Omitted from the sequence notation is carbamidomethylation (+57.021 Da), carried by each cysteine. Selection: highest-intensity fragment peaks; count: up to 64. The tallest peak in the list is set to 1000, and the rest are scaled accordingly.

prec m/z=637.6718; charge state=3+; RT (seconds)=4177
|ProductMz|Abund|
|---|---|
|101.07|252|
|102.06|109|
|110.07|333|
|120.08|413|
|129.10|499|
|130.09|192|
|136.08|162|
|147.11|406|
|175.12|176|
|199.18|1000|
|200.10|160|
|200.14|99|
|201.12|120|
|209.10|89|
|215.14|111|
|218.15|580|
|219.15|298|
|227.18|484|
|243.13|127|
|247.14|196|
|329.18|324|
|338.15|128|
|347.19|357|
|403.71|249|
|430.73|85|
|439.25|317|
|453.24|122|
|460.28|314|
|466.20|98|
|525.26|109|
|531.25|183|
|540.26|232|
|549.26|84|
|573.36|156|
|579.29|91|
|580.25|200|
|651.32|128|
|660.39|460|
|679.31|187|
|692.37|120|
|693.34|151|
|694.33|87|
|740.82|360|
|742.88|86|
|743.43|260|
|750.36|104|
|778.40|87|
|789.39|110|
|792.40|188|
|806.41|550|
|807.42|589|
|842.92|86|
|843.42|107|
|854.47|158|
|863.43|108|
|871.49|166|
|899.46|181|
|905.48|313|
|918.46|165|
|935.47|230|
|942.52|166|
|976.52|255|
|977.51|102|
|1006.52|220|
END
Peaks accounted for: {"a2+": 199.18, "y7+": 807.42, "y2+": 218.15, "b7+": 806.41, "y1-H2O+": 129.10, "b2+": 227.18, "y6+": 660.39, "y1+": 147.11, "y3+": 347.19, "imm. H": 110.07, "y3-H2O+": 329.18, "y4+": 460.28, "b8+": 905.48, "y7-CH4SO+": 743.43, "b9+": 976.52, "imm. Q": 101.07, "b7++": 403.71, "y8+": 935.47, "y9+": 1006.52, "y1-NH3+": 130.09, "y16++": 899.46, "y9-CH4SO+": 942.52, "y8-CH4SO+": 871.49, "y8-NH3+": 918.46, "AQ internal": 200.10, "y5+": 573.36, "EAH internal": 338.15, "LE internal": 243.13, "b8++": 453.24, "y2-NH3+": 201.12, "b6+": 692.37, "LE-CO internal": 215.14, "b7-NH3+": 789.39, "imm. E": 102.06, "y15++ 13C": 843.42, "y2-H2O+": 200.14, "EAHQ internal": 466.20, "AH internal": 209.10, "y14++": 778.40, "y13++": 742.88, "y15++": 842.92}
Candidates:
* ILEAHQNVAQM[+15.9949]SLIEAK (confident)
Modified residues: oxidation on M11 | Theoretical neutral mass: 1909.9931 Da | Mass error: +0.2 ppm | Intensity explained: 72% | Backbone bonds with an ion: 15 of 16 | Protein's organism: Mus musculus | Measured neutral mass: 1909.994 Da

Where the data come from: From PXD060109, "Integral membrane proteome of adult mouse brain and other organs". Sample: Mus musculus. Experimental condition: genotype: wild type; material: lung; extract: integral membrane fraction (carbonate-extracted); time: adult. Protease: trypsin.